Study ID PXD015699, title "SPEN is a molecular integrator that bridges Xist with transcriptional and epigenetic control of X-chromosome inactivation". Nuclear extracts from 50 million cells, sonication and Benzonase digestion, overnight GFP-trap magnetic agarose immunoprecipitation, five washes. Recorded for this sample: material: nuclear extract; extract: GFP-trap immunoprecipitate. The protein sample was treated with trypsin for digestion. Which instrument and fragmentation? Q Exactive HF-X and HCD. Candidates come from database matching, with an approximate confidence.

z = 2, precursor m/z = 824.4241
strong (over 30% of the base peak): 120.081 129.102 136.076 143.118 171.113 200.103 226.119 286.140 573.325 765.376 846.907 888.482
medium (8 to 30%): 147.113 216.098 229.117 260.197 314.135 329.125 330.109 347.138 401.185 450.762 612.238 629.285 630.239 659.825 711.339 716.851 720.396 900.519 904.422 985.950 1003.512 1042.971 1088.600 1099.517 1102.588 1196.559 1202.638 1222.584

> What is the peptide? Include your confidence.
QSMVNSLPAFPTDIK
Confidence in the match: 99%

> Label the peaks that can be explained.
imm. F at 120.08 | y1-H2O at 129.10 | y1 at 147.11 | b2 at 216.10 | y2 at 260.20 | int(PTD) at 314.14 | b3-H2O at 329.13 | b3-NH3 at 330.11 | b3 at 347.14 | y5 at 573.33 | y6 at 720.40 | y8 at 888.48 | y10 at 1088.60 | y11 at 1202.64

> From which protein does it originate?
Histone lysine acetyltransferase CREBBP (Crebbp, P45481), residues 300 to 314 (other genes whose proteins hold it: 1).

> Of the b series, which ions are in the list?
b2 and b3.